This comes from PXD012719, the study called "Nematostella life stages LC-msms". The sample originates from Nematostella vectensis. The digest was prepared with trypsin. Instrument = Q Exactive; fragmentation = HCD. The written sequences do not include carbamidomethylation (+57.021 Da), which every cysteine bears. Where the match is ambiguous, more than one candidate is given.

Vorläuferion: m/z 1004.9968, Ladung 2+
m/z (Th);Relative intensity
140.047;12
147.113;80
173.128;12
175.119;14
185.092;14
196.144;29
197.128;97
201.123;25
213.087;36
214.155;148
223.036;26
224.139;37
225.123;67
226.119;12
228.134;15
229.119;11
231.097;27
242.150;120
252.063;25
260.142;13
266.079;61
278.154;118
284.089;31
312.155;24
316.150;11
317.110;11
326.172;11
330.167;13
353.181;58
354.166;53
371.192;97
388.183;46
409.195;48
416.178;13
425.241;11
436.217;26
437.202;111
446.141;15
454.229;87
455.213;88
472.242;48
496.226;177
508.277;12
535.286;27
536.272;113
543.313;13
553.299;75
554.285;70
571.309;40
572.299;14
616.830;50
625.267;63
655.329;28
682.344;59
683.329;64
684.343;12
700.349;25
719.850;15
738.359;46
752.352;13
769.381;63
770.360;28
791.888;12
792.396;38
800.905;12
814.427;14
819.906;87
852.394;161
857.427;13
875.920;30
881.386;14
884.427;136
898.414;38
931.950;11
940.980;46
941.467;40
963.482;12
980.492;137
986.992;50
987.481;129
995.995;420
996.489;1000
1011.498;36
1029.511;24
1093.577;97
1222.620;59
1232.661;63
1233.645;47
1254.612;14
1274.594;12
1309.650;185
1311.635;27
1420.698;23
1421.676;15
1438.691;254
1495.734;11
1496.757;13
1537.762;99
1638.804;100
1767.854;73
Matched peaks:
ion	m/z
y1	147.113
int(TV-CO)	173.128
int(TV)	201.123
int(ET-H2O)	213.087
a2	214.155
b2-H2O	224.139
b2-NH3	225.123
int(NL)	228.134
int(VE)	229.119
int(ET)	231.097
b2	242.150
y2-H2O	260.142
y2	278.154
int(ETV-H2O)	312.155
int(VES)	316.150
int(ETV)	330.167
b3-H2O	353.181
b3-NH3	354.166
b3	371.192
y3	409.195
b4-H2O	454.229
b4-NH3	455.213
b4	472.242
y4	496.226
a5	543.313
b5-H2O	553.299
b5-NH3	554.285
b5	571.309
y5	625.267
y11++	655.329
b6-H2O	682.344
b6-NH3	683.329
b6	700.349
y12++	719.850
y6	738.359
y13++	769.381
b7-NH3	770.360
b14-NH3++	792.396
b14++	800.905
y14++	819.906
y7	852.394
b15-H2O++	857.427
y15-NH3++	875.920
y15++	884.427
b8-H2O	898.414
b16++	931.950
y16++	940.980
y8	980.492
precursor-H2O++	995.995
precursor-NH3++	996.489
b9-H2O	1011.498
b9	1029.511
y9	1093.577
y10	1222.620
b11-NH3	1254.612
y11	1309.650
y12-NH3	1421.676
y12	1438.691
b13-NH3	1496.757
y13	1537.762
y14	1638.804
y15	1767.854
Best hit: QLETVESELKNLESMMK, probability 99%
Elemental formula: C84H145N21O31S2 | Theoretical neutral mass: 2007.9857 Da | Intensity explained: 80% | Observed mass: 2007.979 Da